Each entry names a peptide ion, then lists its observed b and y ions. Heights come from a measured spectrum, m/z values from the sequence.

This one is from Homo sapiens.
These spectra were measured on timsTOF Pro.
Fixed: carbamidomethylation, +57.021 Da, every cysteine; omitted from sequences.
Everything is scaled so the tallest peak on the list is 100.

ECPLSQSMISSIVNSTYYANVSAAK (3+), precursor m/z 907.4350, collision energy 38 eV
[376.219,88] y4;[387.133,51] b3;[412.219,84] y8 2+;[500.217,44] b4;[589.330,100] y6
[660.367,48] y7;[694.346,61] y13 2+;[715.308,58] b6;[802.340,22] b7;[823.431,41] y8
[933.380,41] b8;[986.494,77] y9;[1046.464,52] b9;[1087.542,14] y10;[1111.044,26] y21 2+
[1432.681,39] b13

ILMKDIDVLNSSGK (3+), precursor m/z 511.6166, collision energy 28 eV
[291.166,60] y3;[378.198,50] y4;[486.311,59] b4;[492.241,67] y5;[588.317,100] y11 2+
[601.338,26] b5;[605.325,78] y6;[653.837,36] y12 2+;[704.394,37] y7;[710.379,48] y13 2+
[714.422,43] b6;[819.421,22] y8;[829.449,59] b7;[928.517,32] b8;[1047.532,61] y10
[1306.667,23] y12

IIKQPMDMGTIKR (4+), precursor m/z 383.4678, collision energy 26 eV
[483.329,90] b4;[517.346,63] y4;[574.367,100] y5;[705.408,44] y6;[820.435,53] y7
[951.475,50] y8

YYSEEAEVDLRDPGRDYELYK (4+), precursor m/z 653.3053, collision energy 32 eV
[310.176,64] y2;[327.134,70] b2;[570.788,100] y9 2+;[678.309,42] b11 2+;[706.352,29] y11 2+
[715.366,30] y5;[762.894,13] y12 2+;[820.407,47] y13 2+;[869.942,38] y14 2+;[934.463,38] y15 2+
[969.981,20] y16 2+;[971.399,19] b8;[1034.503,48] y17 2+;[1140.568,12] y9;[1142.540,34] y19 2+

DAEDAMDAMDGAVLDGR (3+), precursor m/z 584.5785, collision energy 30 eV
[232.140,40] y2;[316.114,58] b3;[347.167,34] y3;[431.141,32] b4;[460.251,95] y4
[502.178,30] b5;[559.320,100] y5;[560.259,28] y11 2+;[630.357,55] y6;[633.218,17] b6
[687.378,55] y7;[718.811,31] y14 2+;[748.245,26] b7;[802.405,96] y8;[819.283,48] b8
[933.446,12] y9;[950.323,28] b9;[1004.483,22] y10;[1119.510,19] y11;[1193.409,22] b12